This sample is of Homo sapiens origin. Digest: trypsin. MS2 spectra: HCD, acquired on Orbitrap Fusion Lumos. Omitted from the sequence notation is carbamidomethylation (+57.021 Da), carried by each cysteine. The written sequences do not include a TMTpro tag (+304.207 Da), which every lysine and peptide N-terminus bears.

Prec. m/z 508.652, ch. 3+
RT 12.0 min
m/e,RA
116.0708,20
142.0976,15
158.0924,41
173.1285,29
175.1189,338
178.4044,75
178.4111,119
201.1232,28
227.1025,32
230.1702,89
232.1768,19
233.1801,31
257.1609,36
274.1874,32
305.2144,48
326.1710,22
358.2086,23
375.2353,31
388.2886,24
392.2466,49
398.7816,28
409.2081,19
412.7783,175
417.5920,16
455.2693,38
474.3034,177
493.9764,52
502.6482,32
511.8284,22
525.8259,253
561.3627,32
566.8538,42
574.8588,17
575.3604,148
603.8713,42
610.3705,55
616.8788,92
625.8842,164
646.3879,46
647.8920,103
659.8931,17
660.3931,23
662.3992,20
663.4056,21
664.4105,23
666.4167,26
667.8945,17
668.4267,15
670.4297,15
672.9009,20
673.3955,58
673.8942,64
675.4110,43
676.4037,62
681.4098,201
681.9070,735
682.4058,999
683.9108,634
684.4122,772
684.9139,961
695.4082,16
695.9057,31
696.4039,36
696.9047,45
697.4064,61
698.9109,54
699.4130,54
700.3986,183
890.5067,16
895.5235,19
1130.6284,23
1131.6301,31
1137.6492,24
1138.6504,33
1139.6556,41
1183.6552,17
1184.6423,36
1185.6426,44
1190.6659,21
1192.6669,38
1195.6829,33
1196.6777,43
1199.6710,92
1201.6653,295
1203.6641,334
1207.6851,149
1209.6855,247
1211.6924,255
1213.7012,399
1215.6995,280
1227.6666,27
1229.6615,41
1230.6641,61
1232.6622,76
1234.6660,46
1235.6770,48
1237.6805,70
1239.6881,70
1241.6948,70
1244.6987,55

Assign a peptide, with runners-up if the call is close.
SKPEVTVR
Posterior probability: 99%
Could also be: nothing close

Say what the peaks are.
158.0924 y1-NH3, 175.1189 y1, 257.1609 y2-NH3, 274.1874 y2, 305.2144 tag ion, 358.2086 y3-NH3, 375.2353 y3, 392.2466 b1, 412.7783 b2(2+), 474.3034 y4, 502.6482 p-H2O(3+), 525.8259 b4(2+), 566.8538 y7(2+), 575.3604 b5(2+), 616.8788 b6-H2O(2+), 625.8842 b6(2+), 666.4167 b7-H2O(2+), 700.3986 y6

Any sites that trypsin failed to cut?
No, none.

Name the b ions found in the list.
b1, b2, b4, b5 and b6.